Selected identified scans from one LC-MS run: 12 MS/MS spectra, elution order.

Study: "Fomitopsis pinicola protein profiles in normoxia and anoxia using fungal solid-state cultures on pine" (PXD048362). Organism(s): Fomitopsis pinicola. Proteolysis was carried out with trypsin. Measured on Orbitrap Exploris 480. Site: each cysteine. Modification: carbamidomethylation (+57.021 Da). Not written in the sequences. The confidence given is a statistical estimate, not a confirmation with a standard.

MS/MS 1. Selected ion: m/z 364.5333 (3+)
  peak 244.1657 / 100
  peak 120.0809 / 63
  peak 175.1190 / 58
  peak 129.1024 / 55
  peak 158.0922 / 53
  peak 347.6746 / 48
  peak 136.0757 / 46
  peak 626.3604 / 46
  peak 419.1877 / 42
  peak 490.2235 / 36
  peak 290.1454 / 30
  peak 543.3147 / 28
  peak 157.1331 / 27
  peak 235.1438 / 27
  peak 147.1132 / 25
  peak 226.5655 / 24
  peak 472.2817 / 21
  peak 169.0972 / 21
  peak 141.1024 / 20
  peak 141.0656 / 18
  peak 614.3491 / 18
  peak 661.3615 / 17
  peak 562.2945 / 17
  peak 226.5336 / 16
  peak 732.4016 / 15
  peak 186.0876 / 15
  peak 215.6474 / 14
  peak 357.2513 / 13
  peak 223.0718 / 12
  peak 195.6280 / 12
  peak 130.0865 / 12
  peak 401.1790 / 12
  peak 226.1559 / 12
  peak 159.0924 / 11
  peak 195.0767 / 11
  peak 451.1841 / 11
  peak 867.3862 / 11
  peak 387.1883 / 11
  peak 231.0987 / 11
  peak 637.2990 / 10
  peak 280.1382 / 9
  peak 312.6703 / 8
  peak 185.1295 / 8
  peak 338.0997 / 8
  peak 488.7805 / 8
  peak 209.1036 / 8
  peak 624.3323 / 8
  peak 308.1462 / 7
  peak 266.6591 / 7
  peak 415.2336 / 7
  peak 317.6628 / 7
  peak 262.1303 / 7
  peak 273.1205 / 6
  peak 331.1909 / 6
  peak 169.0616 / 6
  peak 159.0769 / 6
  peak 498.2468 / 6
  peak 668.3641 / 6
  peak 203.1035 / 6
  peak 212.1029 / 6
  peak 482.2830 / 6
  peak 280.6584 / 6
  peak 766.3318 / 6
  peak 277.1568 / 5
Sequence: YVPAVGDSKR
ID confidence: very strong
Molecular formula: C48H78N14O15; Theoretical neutral mass: 1090.5771 Da
Peak labels: 175.1190 [y1], 195.6280 [y3 2+], 562.2945 [y5], 661.3615 [y6], 331.1909 [y6 2+], 732.4016 [y7], 415.2336 [y8 2+], 277.1568 [y8 3+], 158.0922 [y1-NH3], 235.1438 [a2], 136.0757 [immonium Y]

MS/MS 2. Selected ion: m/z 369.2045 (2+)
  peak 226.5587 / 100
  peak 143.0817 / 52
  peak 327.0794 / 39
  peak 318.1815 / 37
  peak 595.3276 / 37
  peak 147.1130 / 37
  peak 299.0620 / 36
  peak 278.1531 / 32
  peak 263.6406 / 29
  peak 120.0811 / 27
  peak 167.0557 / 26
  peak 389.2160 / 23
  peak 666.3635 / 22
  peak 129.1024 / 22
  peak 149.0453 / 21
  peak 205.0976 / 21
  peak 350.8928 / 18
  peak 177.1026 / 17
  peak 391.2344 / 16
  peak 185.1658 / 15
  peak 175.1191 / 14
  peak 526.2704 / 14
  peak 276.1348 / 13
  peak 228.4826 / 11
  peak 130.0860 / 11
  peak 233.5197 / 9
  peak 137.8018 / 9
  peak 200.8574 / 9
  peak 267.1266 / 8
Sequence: AAGFLMK
ID confidence: very strong
Molecular formula: C34H56N8O8S; Theoretical neutral mass: 736.3942 Da
Peak labels: 147.1130 [y1], 278.1531 [y2], 391.2344 [y3], 595.3276 [y5], 666.3635 [y6], 143.0817 [b2], 129.1024 [y1-H2O], 130.0860 [y1-NH3], 276.1348 [internal AGF], 318.1815 [internal GFL], 389.2160 [internal AGFL], 120.0811 [immonium F]

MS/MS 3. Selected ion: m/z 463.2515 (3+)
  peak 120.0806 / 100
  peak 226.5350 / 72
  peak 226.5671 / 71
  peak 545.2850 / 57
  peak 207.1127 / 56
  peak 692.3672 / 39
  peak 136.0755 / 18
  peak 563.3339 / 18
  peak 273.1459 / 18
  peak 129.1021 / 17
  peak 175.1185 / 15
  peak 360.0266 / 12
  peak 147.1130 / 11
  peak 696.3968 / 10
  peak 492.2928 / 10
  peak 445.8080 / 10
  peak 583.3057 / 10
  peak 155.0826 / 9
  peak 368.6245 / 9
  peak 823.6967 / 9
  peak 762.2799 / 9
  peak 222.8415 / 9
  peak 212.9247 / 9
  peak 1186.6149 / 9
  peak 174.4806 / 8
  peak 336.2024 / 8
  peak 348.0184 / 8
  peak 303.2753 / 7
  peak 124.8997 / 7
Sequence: KVEPELFPCLR
ID confidence: strong
Molecular formula: C63H102N16O17S; Theoretical neutral mass: 1386.7330 Da
Peak labels: 175.1185 [y1], 545.2850 [y4], 273.1459 [y4 2+], 583.3057 [b5], 696.3968 [b6], 120.0806 [immonium F]

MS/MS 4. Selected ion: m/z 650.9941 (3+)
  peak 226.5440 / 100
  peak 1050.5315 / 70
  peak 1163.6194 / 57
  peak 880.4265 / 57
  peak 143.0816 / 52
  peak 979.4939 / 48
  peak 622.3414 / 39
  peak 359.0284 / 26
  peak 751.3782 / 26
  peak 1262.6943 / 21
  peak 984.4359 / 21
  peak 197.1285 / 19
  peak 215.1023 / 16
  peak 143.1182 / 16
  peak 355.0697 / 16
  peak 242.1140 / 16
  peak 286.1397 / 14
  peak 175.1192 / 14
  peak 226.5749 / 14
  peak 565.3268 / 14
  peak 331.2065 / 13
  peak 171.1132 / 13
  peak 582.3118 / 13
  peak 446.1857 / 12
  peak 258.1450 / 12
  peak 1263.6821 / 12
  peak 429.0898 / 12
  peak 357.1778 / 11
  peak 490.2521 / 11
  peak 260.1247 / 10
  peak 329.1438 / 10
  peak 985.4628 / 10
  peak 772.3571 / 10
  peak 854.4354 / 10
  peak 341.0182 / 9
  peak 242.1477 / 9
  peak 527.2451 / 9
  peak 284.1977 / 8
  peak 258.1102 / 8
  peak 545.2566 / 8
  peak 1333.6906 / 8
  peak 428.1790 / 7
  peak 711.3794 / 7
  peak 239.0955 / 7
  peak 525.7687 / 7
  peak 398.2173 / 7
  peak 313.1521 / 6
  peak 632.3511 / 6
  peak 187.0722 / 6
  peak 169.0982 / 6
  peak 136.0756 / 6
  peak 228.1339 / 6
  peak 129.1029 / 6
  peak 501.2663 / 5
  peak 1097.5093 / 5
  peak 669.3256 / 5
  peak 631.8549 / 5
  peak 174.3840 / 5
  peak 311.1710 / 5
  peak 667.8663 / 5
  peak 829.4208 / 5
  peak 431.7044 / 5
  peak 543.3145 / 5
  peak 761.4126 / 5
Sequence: LNQTIFHLPDGPDQEAR
ID confidence: strong
Molecular formula: C85H131N25O28; Theoretical neutral mass: 1949.9595 Da
Peak labels: 175.1192 [y1], 772.3571 [y7], 984.4359 [y9], 1097.5093 [y10], 228.1339 [b2], 1333.6906 [b12], 880.4265 [b16-NH3 2+]
Apparently also in the isolation window: AAVDATSAVLAVEEGPHGVR (3+), giving 143.0816 [b2], 242.1477 [b3], 331.2065 [y3], 357.1778 [b4], 622.3414 [y6], 751.3782 [y7], 979.4939 [y9], 1050.5315 [y10], 1163.6194 [y11]

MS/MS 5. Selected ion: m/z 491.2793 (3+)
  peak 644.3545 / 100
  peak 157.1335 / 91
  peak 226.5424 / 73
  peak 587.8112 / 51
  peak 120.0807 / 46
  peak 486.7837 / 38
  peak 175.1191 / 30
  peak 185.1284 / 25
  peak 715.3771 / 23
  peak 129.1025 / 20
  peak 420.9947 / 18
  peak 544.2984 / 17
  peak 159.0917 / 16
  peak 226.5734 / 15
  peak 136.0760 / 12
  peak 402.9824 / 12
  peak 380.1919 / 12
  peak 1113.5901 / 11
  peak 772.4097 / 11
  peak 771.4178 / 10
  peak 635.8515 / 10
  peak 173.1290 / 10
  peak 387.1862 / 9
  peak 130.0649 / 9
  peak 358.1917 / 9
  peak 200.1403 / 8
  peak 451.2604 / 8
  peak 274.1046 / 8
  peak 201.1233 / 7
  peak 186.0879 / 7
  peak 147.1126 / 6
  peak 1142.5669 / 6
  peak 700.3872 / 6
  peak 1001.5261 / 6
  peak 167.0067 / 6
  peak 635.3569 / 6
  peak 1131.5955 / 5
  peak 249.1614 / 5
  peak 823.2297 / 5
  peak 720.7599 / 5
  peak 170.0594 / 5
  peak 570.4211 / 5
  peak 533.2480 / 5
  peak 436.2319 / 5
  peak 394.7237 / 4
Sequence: AILSDAIALTRGDR
ID confidence: very strong
Molecular formula: C62H110N20O21; Theoretical neutral mass: 1470.8154 Da
Peak labels: 175.1191 [y1], 394.7237 [y7 2+], 451.2604 [y8 2+], 486.7837 [y9 2+], 544.2984 [y10 2+], 587.8112 [y11 2+], 644.3545 [y12 2+], 185.1284 [b2], 771.4178 [y7-NH3], 635.3569 [y12-H2O 2+], 157.1335 [a2], 173.1290 [internal LS-CO], 201.1233 [internal LS], 274.1046 [internal SDA], 387.1862 [internal LSDA]

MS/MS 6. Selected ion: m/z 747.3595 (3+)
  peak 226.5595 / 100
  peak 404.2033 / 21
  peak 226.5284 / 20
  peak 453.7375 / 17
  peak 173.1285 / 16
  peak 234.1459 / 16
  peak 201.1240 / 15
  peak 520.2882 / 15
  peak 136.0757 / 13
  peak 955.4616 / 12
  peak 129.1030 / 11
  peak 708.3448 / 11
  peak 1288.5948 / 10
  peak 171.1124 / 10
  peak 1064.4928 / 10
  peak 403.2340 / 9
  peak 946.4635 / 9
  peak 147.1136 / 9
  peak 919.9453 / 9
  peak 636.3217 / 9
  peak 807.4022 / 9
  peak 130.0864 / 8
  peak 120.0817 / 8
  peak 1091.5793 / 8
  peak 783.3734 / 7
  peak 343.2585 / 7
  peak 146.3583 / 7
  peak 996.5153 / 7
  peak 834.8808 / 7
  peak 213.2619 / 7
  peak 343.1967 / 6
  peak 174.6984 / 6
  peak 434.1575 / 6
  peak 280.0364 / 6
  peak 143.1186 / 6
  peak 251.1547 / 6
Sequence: ISMAGLNQHNIDYFSESVSK
ID confidence: strong
Molecular formula: C97H150N26O33S; Theoretical neutral mass: 2239.0579 Da
Peak labels: 147.1136 [y1], 234.1459 [y2], 636.3217 [y6], 946.4635 [y8], 1288.5948 [y11], 201.1240 [b2], 129.1030 [y1-H2O], 130.0864 [y1-NH3], 173.1285 [a2], 120.0817 [immonium F], 136.0757 [immonium Y]

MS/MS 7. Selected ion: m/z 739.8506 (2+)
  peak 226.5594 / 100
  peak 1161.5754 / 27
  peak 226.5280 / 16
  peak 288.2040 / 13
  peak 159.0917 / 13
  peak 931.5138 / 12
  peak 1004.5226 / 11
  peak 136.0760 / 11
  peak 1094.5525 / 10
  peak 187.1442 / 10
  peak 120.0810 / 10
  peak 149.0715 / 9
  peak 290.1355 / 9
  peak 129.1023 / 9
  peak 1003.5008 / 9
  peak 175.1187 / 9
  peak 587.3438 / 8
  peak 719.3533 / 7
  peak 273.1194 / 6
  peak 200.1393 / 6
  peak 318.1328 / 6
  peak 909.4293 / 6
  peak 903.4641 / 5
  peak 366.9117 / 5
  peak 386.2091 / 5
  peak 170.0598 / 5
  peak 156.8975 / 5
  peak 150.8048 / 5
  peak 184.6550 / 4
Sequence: WMSATAEDALDLR
ID confidence: strong
Molecular formula: C63H99N17O22S; Theoretical neutral mass: 1477.6871 Da
Peak labels: 175.1187 [y1], 288.2040 [y2], 587.3438 [y5], 1003.5008 [y9], 1161.5754 [y11], 318.1328 [b2], 386.2091 [y3-NH3], 290.1355 [a2], 159.0917 [immonium W]

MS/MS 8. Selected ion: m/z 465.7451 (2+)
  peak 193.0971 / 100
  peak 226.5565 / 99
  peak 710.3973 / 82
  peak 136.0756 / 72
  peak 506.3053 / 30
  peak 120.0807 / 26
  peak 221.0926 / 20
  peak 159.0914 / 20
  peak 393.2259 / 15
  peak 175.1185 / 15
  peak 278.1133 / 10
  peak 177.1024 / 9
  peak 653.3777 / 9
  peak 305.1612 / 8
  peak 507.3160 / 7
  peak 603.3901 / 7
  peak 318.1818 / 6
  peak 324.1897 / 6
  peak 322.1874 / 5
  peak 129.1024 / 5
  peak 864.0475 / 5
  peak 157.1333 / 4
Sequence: GYGFLAFR
ID confidence: very strong
Molecular formula: C46H63N11O10; Theoretical neutral mass: 929.4759 Da
Peak labels: 175.1185 [y1], 322.1874 [y2], 393.2259 [y3], 506.3053 [y4], 653.3777 [y5], 710.3973 [y6], 221.0926 [b2], 278.1133 [b3], 305.1612 [y2-NH3], 193.0971 [a2], 318.1818 [internal GFL], 120.0807 [immonium F], 136.0756 [immonium Y]

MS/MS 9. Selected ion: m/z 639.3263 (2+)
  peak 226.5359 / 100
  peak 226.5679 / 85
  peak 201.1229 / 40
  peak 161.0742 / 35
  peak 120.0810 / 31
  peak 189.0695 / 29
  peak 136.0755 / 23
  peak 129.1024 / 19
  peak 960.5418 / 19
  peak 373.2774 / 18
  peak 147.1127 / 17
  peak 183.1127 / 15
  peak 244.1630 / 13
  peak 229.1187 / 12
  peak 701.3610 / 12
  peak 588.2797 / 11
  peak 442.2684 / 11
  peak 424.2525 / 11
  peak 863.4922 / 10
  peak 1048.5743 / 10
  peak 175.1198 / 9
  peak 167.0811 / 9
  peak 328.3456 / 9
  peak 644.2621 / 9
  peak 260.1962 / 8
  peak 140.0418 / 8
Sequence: GMEPDEFVLIK
ID confidence: very strong
Molecular formula: C58H92N12O18S; Theoretical neutral mass: 1276.6373 Da
Peak labels: 147.1127 [y1], 260.1962 [y2], 373.2774 [y3], 863.4922 [y7], 960.5418 [y8], 189.0695 [b2], 129.1024 [y1-H2O], 161.0742 [a2], 120.0810 [immonium F]

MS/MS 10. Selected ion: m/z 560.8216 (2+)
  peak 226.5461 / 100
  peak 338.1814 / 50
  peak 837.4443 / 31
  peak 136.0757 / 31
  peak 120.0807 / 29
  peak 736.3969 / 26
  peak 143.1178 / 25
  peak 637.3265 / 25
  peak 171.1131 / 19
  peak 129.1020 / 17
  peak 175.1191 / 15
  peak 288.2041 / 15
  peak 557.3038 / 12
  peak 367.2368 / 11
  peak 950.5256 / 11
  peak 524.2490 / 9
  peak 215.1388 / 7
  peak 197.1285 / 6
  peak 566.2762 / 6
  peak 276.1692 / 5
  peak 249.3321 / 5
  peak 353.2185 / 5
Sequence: GILTVIADYR
ID confidence: very strong
Molecular formula: C51H85N13O15; Theoretical neutral mass: 1119.6288 Da
Peak labels: 175.1191 [y1], 338.1814 [y2], 524.2490 [y4], 637.3265 [y5], 736.3969 [y6], 837.4443 [y7], 950.5256 [y8], 171.1131 [b2], 367.2368 [b4-H2O], 143.1178 [a2], 197.1285 [internal LT-H2O], 215.1388 [internal LT], 136.0757 [immonium Y]

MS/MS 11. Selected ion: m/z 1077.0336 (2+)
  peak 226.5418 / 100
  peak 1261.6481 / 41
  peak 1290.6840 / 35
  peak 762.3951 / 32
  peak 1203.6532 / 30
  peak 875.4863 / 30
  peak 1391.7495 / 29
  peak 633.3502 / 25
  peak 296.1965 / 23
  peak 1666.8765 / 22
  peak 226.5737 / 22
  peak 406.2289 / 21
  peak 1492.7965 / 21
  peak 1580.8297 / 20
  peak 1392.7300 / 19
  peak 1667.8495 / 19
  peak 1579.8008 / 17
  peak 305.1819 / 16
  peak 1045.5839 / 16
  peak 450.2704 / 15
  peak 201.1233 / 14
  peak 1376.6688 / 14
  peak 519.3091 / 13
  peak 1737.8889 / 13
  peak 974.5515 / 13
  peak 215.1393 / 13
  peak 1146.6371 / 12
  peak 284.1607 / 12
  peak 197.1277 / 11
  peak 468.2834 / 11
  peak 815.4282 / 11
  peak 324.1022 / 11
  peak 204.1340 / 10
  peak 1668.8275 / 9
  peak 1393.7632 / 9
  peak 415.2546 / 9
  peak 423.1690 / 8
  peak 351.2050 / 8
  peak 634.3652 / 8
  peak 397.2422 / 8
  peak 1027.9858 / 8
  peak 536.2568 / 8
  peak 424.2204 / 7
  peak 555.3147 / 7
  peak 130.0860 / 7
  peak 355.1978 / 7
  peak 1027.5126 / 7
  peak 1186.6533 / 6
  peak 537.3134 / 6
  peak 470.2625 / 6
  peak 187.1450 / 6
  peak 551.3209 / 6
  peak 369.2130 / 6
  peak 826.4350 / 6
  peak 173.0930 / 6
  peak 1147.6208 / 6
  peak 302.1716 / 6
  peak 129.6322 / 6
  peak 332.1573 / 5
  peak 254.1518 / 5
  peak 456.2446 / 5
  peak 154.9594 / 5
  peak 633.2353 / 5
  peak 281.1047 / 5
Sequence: YCVLQIDPSYVPEAIETR
ID confidence: strong
Molecular formula: C96H149N23O31S; Theoretical neutral mass: 2152.0511 Da
Peak labels: 815.4282 [y7], 1261.6481 [y11], 1376.6688 [y12], 324.1022 [b2], 423.1690 [b3], 536.2568 [b4]
Apparently also in the isolation window: LTVTASSTTSGTAVIENLTTGK (2+), giving 204.1340 [y2], 215.1393 [b2], 305.1819 [y3], 406.2289 [y4], 415.2546 [b4], 875.4863 [y8], 974.5515 [y9], 1146.6371 [y11], 1391.7495 [y14], 1492.7965 [y15], 1737.8889 [y18]

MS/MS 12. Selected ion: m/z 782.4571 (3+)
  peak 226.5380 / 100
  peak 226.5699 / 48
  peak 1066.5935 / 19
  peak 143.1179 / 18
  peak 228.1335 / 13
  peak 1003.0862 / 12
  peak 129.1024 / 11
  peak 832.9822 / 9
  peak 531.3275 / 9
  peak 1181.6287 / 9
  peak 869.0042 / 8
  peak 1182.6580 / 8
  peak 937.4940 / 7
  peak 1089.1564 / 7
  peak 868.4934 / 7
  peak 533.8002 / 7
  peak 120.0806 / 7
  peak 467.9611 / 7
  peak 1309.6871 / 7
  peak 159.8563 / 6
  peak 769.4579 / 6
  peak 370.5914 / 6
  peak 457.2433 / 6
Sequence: GIGLGLVAELLKDPTTHVLATAR
ID confidence: strong
Molecular formula: C105H181N29O31; Theoretical neutral mass: 2344.3478 Da
Peak labels: 531.3275 [y5], 868.4934 [y8], 1066.5935 [y10], 533.8002 [y10 2+], 1181.6287 [y11], 832.9822 [y15 2+], 1003.0862 [y19 2+], 228.1335 [b3], 143.1179 [a2]